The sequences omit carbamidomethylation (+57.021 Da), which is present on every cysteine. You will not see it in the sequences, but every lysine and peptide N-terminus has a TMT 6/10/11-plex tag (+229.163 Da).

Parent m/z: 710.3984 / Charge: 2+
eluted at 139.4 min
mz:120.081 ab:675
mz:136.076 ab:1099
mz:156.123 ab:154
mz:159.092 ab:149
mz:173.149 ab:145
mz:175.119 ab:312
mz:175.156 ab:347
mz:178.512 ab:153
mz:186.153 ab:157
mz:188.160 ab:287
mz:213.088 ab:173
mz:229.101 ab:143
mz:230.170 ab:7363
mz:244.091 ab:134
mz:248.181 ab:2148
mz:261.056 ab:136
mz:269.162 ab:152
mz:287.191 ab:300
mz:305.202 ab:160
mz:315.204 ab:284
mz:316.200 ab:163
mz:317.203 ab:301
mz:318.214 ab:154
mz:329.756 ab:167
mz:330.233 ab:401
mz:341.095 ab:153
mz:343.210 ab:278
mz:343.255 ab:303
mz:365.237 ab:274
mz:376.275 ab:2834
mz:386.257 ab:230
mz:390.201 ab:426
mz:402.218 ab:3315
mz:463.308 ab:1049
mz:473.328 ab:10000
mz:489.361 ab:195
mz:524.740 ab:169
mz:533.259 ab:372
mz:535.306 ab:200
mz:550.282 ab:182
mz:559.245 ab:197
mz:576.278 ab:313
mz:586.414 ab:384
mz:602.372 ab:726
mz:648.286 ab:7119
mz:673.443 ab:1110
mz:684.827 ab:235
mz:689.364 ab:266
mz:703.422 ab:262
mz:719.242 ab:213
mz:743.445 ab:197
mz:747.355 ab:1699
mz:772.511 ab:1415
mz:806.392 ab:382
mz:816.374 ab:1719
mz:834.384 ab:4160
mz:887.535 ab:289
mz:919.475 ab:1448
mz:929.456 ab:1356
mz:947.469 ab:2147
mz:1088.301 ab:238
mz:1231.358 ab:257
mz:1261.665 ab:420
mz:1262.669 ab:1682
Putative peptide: GDMDVSLPK (0.99)
Mods: only the fixed ones | Molecular formula: C56[13C]8H108N12[15N]2O19S | Calculated monoisotopic mass: 1418.7845 Da | Precursor error: -1.6 ppm | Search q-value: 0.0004 | Organism: Homo sapiens | Measured neutral mass: 1418.782 Da | Order taken from the database: none
Interpreted peaks: {"473.328": "y2", "230.170": "cleaved tag", "648.286": "b4", "834.384": "b6", "402.218": "b2", "376.275": "y1", "947.469": "b7", "816.374": "b6-H2O", "747.355": "b5", "919.475": "a7", "772.511": "y5", "929.456": "b7-H2O", "673.443": "y4", "586.414": "y3", "806.392": "a6", "533.259": "b3", "287.191": "b1", "887.535": "y6"}

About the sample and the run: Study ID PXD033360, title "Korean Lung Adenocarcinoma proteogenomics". The sample was taken from Homo sapiens. Digest: trypsin. Mass spectrometer Q Exactive, fragmentation HCD.